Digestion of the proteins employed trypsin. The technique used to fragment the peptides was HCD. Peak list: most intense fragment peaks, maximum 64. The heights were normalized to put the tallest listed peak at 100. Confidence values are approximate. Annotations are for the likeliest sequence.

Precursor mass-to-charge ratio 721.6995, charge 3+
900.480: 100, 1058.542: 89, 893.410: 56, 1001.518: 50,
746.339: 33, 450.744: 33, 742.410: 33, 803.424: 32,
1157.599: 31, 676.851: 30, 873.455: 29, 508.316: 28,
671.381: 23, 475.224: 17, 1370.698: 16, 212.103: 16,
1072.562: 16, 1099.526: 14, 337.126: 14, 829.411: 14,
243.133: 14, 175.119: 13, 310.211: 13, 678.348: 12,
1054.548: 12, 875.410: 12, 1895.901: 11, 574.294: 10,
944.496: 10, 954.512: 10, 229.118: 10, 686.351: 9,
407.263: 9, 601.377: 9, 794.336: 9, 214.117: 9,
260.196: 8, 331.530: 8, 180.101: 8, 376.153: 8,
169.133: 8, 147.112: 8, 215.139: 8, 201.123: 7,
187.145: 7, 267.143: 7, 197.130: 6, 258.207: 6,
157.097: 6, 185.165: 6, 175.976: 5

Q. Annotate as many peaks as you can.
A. 147.11 -> y1, 157.10 -> int. VG, 197.13 -> b2-CH4SO, 214.12 -> int. VGG, 260.20 -> y2, 376.15 -> b3, 407.26 -> y3, 475.22 -> b4, 508.32 -> y4, 574.29 -> b5, 671.38 -> y5, 742.41 -> y6, 746.34 -> b7, 829.41 -> b8-CH4SO, 873.46 -> y7, 875.41 -> b8-H2O, 893.41 -> b8, 944.50 -> y8, 1001.52 -> y9, 1058.54 -> y10, 1157.60 -> y11

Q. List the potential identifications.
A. LM[Oxidation]DVVDGFIVGGAMAYTFLK (confidence 0.99)
Probably mixed in: ASAVENLREEVTAILTLATPSDEVVVR, charge 4, m/z 721.39; its peaks: 175.12 -> y1, 803.42 -> y7, 900.48 -> y8, 1072.56 -> y10, 1370.70 -> b13